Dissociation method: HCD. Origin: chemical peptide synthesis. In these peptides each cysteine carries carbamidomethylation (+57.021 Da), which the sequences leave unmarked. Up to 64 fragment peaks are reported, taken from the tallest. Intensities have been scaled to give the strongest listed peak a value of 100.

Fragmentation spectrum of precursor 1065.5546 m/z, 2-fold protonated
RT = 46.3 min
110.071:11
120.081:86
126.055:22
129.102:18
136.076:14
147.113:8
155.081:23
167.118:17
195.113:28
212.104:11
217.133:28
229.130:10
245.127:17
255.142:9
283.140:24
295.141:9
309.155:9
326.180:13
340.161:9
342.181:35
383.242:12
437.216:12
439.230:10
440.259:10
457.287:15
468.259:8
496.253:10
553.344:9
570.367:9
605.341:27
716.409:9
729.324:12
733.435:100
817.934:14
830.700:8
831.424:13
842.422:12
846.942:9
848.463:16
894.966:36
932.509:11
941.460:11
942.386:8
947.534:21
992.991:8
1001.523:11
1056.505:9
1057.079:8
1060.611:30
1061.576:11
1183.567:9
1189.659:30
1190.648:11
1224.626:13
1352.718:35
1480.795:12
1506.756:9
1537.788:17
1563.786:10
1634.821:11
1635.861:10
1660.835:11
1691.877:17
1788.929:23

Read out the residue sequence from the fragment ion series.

Precursor m/z 1065.5546 at 2+ works out to 2129.095 Da neutral mass.

Start at 19.018 (water plus a proton) and follow the y series from the C-terminus:
y1 147.113: +128.095 = K
y? 457.287: +310.174 = a gap (residues unknown)
y? 570.367: +113.080 = L/I
y? 733.435: +163.068 = Y
y? 848.463: +115.028 = D
y? 947.534: +99.071 = V
y? 1060.611: +113.077 = L/I
y? 1189.659: +129.048 = E
y? 1352.718: +163.059 = Y
y? 1480.795: +128.077 = Q
y? 1691.877: +211.082 = perhaps N + P (order unknown)
y? 1788.929: +97.052 = P
Taking the last y ion from MH+ leaves 341.17 = a gap (residues unknown)

b series, read from the N-terminus, beginning at a proton (1.007):
b2 195.113: +194.106 = a gap consistent with P + P
b3 342.181: +147.068 = F
b4 439.230: +97.049 = P
b5 496.253: +57.023 = G
b? 941.460: +445.207 = a gap (residues unknown)
b? 1183.567: +242.107 = perhaps E + L/I, or N + Q (order unknown)

Between the cleavages of b 496.253 and y 1480.795, by the precursor mass: 154.06 = perhaps G + P (order unknown)

These steps get as far as <194.106>FPG<154.06>QYELVDYL<310.174>K, leaving the gaps open. Any L could be I.

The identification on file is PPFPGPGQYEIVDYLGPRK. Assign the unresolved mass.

- PP: calculated 194.106, observed 194.106
- PG: calculated 154.074, observed 154.06
- GPR: calculated 310.175, observed 310.174
The whole peptide comes to 2129.095 Da, against 2129.095 measured.

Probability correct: 0.99
Peak identities: 147.113 (y1), 457.287 (y4), 570.367 (y5), 733.435 (y6), 848.463 (y7), 947.534 (y8), 1060.611 (y9), 1189.659 (y10), 1352.718 (y11), 1480.795 (y12), 1537.788 (y13), 817.934 (y14(2+)), 1691.877 (y15), 1788.929 (y16), 894.966 (y16(2+)), 195.113 (b2), 342.181 (b3), 439.230 (b4), 496.253 (b5), 941.460 (b9), 1183.567 (b11), 129.102 (y1-H2O), 383.242 (y3-NH3), 440.259 (y4-NH3), 553.344 (y5-NH3), 716.409 (y6-NH3), 831.424 (y7-NH3), 167.118 (a2), 468.259 (a5), 155.081 (internal-PG), 212.104 (internal-GPG), 217.133 (internal-PF-CO), 245.127 (internal-PF), 283.140 (internal-PGQ), 309.155 (internal-PGPG), 340.161 (internal-GPGQ), 437.216 (internal-PGPGQ), 120.081 (imm. F), 136.076 (imm. Y)